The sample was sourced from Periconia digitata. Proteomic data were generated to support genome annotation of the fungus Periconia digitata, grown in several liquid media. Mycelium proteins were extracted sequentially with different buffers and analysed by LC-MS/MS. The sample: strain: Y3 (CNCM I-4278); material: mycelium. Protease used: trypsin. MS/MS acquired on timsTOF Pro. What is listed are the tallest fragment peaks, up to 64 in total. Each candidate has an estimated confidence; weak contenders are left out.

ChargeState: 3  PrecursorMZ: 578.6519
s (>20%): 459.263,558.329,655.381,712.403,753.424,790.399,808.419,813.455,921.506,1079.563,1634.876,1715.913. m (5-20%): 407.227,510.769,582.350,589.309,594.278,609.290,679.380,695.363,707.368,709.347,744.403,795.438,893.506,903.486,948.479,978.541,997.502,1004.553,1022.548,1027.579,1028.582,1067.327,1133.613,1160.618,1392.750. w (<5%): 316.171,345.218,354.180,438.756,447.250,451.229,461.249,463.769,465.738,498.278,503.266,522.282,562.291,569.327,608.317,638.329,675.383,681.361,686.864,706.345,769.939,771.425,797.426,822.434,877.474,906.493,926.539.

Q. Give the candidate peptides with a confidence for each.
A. VELDHLTITGPVNLGR
Chance of being right: 99%
Other contenders: -

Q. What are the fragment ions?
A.
345.218,y_3
459.263,y_4
558.329,y_5
655.381,y_6
712.403,y_7
813.455,y_8
407.227,y_8²⁺
926.539,y_9
463.769,y_9²⁺
1027.579,y_10
1392.750,y_13
753.424,y_14²⁺
1634.876,y_15
594.278,b_5
707.368,b_6
354.180,b_6²⁺
808.419,b_7
921.506,b_8
461.249,b_8²⁺
1022.548,b_9
1079.563,b_10
695.363,b_13²⁺
795.438,y_8-H2O
744.403,y_14-H2O²⁺
790.399,b_7-H2O
903.486,b_8-H2O
1004.553,b_9-H2O
686.864,b_13-NH3²⁺
771.425,b_15-H2O²⁺
893.506,a_8
1028.582,y_10 13C

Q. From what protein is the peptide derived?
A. UTP--glucose-1-phosphate uridylyltransferase (PDIGIT_LOCUS7501, A0A9W4UDY4), residues 463 to 478.

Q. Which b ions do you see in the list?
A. b5, b6, b7, b8, b9, b10 and b13.

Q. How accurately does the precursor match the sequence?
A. Referenced to the computed m/z of 578.6563, the error is -7.7 ppm.